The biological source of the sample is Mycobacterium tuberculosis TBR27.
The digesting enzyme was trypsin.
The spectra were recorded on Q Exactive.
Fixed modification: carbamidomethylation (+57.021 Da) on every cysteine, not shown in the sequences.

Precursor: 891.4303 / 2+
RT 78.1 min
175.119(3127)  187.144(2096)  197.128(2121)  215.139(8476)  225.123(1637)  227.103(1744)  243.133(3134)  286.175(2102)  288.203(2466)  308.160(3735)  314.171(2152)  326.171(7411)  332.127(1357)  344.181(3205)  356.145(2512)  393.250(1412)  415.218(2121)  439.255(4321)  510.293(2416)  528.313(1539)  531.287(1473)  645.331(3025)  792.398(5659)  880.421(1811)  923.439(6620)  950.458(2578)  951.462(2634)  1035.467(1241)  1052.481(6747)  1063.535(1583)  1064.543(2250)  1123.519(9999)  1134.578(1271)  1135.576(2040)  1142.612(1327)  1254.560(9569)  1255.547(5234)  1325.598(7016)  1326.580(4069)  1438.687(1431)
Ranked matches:
1. EITLAMAEMFNNELR (99%)
Formula: C76H124N20O25S2
Precursor error: -1.5 ppm
Bond coverage: 12 of 14
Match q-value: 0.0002
Protein: HTH-type transcriptional repressor FabR (fabR, A0A045HAL4)
Protein's organism: Mycobacterium tuberculosis
Measured neutral mass: 1780.846 Da
Annotation:
175.119(3127)(y_1)  187.144(2096)(unassigned)  197.128(2121)(unassigned)  215.139(8476)(a_2)  225.123(1637)(b_2-H2O)  227.103(1744)(unassigned)  243.133(3134)(b_2)  286.175(2102)(internal TLA)  288.203(2466)(y_2)  308.160(3735)(unassigned)  314.171(2152)(unassigned)  326.171(7411)(b_3-H2O)  332.127(1357)(internal MAE)  344.181(3205)(b_3)  356.145(2512)(unassigned)  393.250(1412)(unassigned)  415.218(2121)(unassigned)  439.255(4321)(b_4-H2O)  510.293(2416)(b_5-H2O)  528.313(1539)(unassigned)  531.287(1473)(y_4)  645.331(3025)(y_5)  792.398(5659)(y_6)  880.421(1811)(unassigned)  923.439(6620)(y_7)  950.458(2578)(unassigned)  951.462(2634)(unassigned)  1035.467(1241)(unassigned)  1052.481(6747)(y_8)  1063.535(1583)(unassigned)  1064.543(2250)(unassigned)  1123.519(9999)(y_9)  1134.578(1271)(unassigned)  1135.576(2040)(unassigned)  1142.612(1327)(unassigned)  1254.560(9569)(y_10)  1255.547(5234)(y_10 iso1)  1325.598(7016)(y_11)  1326.580(4069)(y_11 iso1)  1438.687(1431)(y_12)